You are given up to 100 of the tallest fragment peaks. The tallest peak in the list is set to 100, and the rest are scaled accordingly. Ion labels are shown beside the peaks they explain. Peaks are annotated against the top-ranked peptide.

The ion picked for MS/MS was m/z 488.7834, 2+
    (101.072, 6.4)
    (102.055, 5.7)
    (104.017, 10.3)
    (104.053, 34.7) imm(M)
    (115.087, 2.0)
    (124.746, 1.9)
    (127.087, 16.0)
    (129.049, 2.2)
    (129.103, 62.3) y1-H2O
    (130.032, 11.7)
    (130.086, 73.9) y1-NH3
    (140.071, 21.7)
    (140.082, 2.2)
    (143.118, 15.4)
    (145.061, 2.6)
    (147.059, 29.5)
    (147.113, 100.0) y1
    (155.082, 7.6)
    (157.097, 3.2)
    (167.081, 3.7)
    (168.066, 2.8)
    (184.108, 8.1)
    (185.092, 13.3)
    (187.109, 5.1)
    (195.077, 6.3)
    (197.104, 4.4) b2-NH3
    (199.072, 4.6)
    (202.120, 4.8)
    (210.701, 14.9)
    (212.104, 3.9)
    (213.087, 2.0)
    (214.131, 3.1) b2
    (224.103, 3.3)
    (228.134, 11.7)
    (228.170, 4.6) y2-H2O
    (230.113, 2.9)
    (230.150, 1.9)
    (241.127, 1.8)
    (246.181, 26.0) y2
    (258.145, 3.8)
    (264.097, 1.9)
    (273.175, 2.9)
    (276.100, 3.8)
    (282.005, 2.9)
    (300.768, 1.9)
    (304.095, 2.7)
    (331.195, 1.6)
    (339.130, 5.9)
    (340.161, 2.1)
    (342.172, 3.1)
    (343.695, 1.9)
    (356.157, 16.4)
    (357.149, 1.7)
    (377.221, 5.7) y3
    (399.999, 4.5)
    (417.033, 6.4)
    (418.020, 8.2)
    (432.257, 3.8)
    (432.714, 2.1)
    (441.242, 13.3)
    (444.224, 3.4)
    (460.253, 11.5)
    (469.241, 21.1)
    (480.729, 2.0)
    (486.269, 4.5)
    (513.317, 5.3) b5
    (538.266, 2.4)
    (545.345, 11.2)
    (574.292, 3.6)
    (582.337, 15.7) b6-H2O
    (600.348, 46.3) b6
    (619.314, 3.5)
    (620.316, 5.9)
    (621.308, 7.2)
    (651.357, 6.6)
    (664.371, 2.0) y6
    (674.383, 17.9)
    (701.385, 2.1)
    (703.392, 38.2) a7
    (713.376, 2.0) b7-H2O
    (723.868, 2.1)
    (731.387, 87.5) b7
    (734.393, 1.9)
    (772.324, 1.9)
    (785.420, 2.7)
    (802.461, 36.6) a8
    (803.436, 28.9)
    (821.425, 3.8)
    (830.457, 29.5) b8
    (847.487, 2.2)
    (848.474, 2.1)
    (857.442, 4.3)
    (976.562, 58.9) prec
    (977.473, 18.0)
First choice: GRVSLSMVK
Confidence: near certain, 99%
Not ruled out: none
Modified residues: none; Chemical formula: C41H77N13O12S; Error: -1.3 ppm; Intensity explained: 56%; Bond coverage: 6 of 8; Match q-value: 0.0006; Organism: Bacillus subtilis; Observed mass: 975.552 Da; Order taken from the database: G1-R2, S4-L5

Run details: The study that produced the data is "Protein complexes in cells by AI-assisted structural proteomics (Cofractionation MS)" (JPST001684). Organism of origin: Bacillus subtilis subsp. subtilis str. 168. Sample details: strain: 168. Enzymatic digestion was performed using trypsin. Data acquired on Q Exactive.